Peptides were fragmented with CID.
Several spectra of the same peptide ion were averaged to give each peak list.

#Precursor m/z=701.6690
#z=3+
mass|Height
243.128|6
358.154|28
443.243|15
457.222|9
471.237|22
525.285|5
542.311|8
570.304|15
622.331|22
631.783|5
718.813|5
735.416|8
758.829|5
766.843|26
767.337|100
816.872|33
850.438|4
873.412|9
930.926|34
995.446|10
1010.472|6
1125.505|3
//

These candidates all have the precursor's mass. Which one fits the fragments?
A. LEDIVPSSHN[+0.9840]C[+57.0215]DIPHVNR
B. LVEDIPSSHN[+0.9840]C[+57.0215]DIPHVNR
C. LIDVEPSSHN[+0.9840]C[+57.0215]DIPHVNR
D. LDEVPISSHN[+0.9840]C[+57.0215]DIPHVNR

(A)
The b and y ions that match come to 17 for A, 12 for B, 11 for C and 12 for D.

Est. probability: 0.99
Peak labels: 243.128 b2; 358.154 b3; 443.243 a4; 457.222 internal EDIV; 471.237 b4; 525.285 y4; 542.311 a5; 570.304 b5; 622.331 y5; 631.783 y10^2+; 718.813 y12^2+; 735.416 y6; 758.829 y13-NH3^2+; 767.337 y13^2+; 816.872 y14^2+; 850.438 y7; 873.412 y15^2+; 930.926 y16^2+; 995.446 y17^2+; 1010.472 y8; 1125.505 y9